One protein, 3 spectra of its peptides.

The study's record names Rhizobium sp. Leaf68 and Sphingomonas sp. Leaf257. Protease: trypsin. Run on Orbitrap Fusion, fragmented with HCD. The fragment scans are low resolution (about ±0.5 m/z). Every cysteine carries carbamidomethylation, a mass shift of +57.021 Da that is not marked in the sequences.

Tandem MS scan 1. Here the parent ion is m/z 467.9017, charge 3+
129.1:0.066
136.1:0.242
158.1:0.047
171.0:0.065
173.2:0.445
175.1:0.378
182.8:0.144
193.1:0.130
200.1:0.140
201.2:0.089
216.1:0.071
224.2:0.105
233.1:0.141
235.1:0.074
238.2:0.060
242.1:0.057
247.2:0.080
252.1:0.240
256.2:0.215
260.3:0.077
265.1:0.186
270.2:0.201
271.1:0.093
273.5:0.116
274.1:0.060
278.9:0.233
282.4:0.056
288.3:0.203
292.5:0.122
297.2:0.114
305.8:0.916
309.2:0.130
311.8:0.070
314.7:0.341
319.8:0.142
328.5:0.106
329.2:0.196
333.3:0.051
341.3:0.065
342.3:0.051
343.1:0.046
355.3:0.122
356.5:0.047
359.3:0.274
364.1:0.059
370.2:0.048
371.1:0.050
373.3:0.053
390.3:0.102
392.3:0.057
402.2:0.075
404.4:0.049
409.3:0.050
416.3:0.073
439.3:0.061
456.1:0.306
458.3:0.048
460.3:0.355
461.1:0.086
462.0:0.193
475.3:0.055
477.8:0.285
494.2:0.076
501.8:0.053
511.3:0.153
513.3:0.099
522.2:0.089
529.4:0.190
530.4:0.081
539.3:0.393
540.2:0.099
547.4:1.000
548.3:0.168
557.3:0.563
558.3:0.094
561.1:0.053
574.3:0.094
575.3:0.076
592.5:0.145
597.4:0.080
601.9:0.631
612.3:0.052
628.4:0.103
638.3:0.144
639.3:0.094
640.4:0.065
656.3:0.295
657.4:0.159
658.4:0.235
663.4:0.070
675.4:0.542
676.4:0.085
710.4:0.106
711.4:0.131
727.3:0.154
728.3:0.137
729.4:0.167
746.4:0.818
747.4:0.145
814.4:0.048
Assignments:
175.1 → y1 +R
288.3 → y2 +L
359.3 → y3 +A
460.3 → y4 +T
547.4 → y5 +S
274.1 → y5^2
675.4 → y6 +Q
746.4 → y7 +A
252.1 → b2 +NH
309.2 → b3 +G
456.1 → b4 +M(ox)
557.3 → b5 +T
656.3 → b6 +V
727.3 → b7 +A
522.2 → b10^2 +QST
341.3 → y3-18
529.4 → y5-18
539.3 → b5-18
638.3 → b6-18
319.8 → b6-18^2
461.1 → y4 isotope
530.4 → y5-18 isotope
548.3 → y5 isotope
558.3 → b5 isotope
657.4 → b6 isotope
676.4 → y6 isotope
747.4 → y7 isotope
Suggested sequence: NHGM(ox)TVAQSTALR
How sure: confident, 99%
Next best: nothing close

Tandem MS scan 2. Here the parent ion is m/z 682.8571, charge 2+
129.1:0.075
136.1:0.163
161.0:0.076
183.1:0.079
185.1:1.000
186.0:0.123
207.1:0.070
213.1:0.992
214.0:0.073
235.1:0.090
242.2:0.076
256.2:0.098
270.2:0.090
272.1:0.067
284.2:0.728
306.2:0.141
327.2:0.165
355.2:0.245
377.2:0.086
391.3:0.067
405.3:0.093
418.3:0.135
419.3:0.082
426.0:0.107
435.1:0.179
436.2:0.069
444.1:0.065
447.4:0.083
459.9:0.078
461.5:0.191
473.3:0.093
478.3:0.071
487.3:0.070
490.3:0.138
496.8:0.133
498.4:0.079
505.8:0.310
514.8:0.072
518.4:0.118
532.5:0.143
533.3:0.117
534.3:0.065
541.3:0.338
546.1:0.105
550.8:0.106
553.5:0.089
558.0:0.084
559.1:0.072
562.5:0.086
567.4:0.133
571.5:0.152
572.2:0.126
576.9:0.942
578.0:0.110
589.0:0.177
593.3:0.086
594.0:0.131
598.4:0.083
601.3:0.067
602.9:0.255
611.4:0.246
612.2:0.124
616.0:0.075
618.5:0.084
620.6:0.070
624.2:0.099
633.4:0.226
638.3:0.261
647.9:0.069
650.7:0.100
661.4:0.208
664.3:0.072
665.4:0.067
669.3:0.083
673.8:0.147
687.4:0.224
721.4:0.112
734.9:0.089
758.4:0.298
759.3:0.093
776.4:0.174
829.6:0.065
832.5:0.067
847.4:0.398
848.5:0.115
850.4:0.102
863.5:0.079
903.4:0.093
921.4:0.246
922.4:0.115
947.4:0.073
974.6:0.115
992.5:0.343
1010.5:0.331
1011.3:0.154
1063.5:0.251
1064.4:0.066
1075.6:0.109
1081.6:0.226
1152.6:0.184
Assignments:
161.0 → y2 +AA
418.3 → y4 +KE
533.3 → y5 +D
661.4 → y6 +K
776.4 → y7 +D
847.4 → y8 +A
1010.5 → y9 +Y
505.8 → y9^2
1081.6 → y10 +A
541.3 → y10^2
1152.6 → y11 +A
576.9 → y11^2
633.4 → y12^2 +L
213.1 → b2 +VL
284.2 → b3 +A
355.2 → b4 +A
518.4 → b5 +Y
832.5 → b8 +ADK
947.4 → b9 +D
1075.6 → b10 +K
272.1 → y3-18
1063.5 → y10-18
185.1 → a2
256.2 → a3
327.2 → a4
490.3 → a5
673.8 → prec-18^2
136.1 → immonium Y
848.5 → y8 isotope
1011.3 → y9 isotope
Suggested sequence: VLAAYADKDKEAA
How sure: confident, 99%
Next best: nothing close

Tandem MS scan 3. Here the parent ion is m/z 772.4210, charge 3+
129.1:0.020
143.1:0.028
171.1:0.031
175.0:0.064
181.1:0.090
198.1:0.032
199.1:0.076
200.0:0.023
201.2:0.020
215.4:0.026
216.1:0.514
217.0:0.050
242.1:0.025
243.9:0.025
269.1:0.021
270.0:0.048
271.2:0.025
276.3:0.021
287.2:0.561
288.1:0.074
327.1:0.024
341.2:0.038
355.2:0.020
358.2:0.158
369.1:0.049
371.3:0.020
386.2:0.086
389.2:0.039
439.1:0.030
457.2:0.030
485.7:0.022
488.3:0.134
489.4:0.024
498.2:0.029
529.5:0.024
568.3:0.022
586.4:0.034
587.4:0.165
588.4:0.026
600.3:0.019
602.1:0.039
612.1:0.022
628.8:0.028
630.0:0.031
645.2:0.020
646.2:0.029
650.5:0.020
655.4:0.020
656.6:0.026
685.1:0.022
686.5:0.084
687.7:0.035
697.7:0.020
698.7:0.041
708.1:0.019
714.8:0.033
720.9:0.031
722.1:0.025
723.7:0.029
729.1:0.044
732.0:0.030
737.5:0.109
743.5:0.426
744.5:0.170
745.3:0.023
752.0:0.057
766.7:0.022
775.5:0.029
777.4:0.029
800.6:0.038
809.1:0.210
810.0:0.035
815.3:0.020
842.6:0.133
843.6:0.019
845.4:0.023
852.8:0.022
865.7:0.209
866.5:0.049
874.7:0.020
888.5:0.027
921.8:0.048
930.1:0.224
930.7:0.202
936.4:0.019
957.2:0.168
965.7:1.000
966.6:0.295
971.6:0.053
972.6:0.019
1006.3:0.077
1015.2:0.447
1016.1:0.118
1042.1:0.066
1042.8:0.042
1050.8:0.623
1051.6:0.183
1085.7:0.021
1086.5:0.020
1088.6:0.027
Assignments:
175.0 → y1 +R
276.3 → y2 +T
389.2 → y3 +I
488.3 → y4 +V
587.4 → y5 +V
686.5 → y6 +V
743.5 → y7 +G
842.6 → y8 +V
971.6 → y9 +E
1085.7 → y10 +N
752.0 → y13^2 +RNF
809.1 → y14^2 +N
865.7 → y15^2 +L
930.1 → y16^2 +E
965.7 → y17^2 +A
1015.2 → y18^2 +V
1050.8 → y19^2 +A
216.1 → b2 +SQ
287.2 → b3 +A
386.2 → b4 +V
457.2 → b5 +A
586.4 → b6 +E
737.5 → b13^2
371.3 → y3-18
198.1 → b2-18
199.1 → b2-17
568.3 → b6-18
358.2 → a4
489.4 → y4 isotope
588.4 → y5 isotope
687.7 → y6 isotope
744.5 → y7 isotope
843.6 → y8 isotope
972.6 → y9 isotope
Suggested sequence: SQAVAELNRNFNEVGVVVITR
How sure: confident, 99%
Next best: nothing close

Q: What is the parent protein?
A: Large ribosomal subunit protein uL10 (rplJ, A0A147J6J5, Sphingomonas sanguinis).

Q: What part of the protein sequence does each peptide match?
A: SQAVAELNRNFNEVGVVVITR (7-27), NHGMTVAQSTALR (28-40), VLAAYADKDKEAA (161-173).

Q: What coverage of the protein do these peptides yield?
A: Sequence coverage: 47/173 residues, 27%.